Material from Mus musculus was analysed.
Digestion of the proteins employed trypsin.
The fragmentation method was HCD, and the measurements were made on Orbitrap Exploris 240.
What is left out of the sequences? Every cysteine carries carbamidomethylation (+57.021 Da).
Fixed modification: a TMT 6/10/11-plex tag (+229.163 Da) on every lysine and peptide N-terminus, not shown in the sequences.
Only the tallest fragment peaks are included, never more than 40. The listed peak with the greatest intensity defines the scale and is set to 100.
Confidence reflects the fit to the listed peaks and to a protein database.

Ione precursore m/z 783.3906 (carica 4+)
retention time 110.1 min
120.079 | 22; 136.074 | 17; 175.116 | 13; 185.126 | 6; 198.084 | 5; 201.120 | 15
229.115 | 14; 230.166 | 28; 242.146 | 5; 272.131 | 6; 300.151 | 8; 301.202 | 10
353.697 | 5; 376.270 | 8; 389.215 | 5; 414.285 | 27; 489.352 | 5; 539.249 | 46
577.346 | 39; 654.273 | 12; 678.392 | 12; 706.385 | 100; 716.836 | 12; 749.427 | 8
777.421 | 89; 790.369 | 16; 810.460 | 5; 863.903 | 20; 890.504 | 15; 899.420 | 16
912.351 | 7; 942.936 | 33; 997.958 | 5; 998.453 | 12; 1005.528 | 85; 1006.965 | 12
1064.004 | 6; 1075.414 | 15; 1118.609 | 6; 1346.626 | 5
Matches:
  ALYEALDLQSAFFKYEEDSYNR (99%)
Formula: C138[13C]8H214N30[15N]2O44
Calculated monoisotopic mass: 3129.5701 Da
Precursor mass error: -11.7 ppm
Explained intensity: 94%
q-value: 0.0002
Organism: Mus musculus
Precursor neutral mass: 3129.533 Da
Order taken from the database: S19-N21
Marked peaks: b4 = 706.385, b5 = 777.421, b7 = 1005.528, y4 = 539.249, b3 = 577.346, y13++ = 942.936, tag ion = 230.166, b2 = 414.285, imm. F = 120.079, y11++ = 863.903, imm. Y = 136.074, y10++ = 790.369, y12++ = 899.420, b6 = 890.504, y8 = 1075.414, int LD-CO = 201.120, int LD = 229.115, y1 = 175.116, y14-NH3++ = 998.453, y14++ = 1006.965, y5 = 654.273, a4 = 678.392, y9++ = 716.836, b1 = 301.202, a5 = 749.427, int ALD = 300.151, y7 = 912.351, b8 = 1118.609, y2-NH3 = 272.131, int AL = 185.126, y14-H2O++ = 997.958, int LQ = 242.146